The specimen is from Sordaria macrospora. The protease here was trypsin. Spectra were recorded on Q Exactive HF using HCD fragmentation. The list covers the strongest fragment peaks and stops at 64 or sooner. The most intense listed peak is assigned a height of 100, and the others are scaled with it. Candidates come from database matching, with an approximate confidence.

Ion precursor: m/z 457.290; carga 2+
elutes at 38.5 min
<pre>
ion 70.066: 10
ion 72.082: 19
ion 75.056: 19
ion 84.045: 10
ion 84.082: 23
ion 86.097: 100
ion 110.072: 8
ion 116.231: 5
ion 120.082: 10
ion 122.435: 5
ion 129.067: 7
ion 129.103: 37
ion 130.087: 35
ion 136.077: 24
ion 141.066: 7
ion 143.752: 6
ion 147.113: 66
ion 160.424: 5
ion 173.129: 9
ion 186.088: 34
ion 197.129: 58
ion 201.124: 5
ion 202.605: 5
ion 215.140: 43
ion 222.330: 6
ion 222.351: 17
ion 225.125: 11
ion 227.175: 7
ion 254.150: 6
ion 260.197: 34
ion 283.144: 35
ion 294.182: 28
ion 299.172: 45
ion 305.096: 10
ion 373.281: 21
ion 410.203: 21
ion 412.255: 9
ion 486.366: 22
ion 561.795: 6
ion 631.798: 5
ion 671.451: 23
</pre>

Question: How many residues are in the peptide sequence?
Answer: Length: 8 residues.

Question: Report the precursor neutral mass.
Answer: 912.565 Da, where the mass equals 2 times (m/z − 1.00728).

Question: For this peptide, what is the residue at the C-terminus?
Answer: That is lysine (K).

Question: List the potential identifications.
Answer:
1. ELGQILLK (almost certain)

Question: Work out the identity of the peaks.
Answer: imm E-H2O (84.045), imm K-NH3 (84.082), imm L/I (86.097), y1-H2O (129.103), y1-NH3 (130.087), y1 (147.113), GQ internal (186.088), a2 (215.140), b2-H2O (225.125), IL internal (227.175), y2 (260.197), LGQ internal (299.172), y3 (373.281), b4-H2O (410.203), LGQI internal (412.255), y4 (486.366), y6 (671.451)

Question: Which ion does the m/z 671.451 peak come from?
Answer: The ion y6 accounts for m/z 671.451: the last 6 residues (GQILLK), charge 1+.

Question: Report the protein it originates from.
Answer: Small nuclear ribonucleoprotein E (SMACR_00994, A0A8S8ZMH4), residues 77 to 84.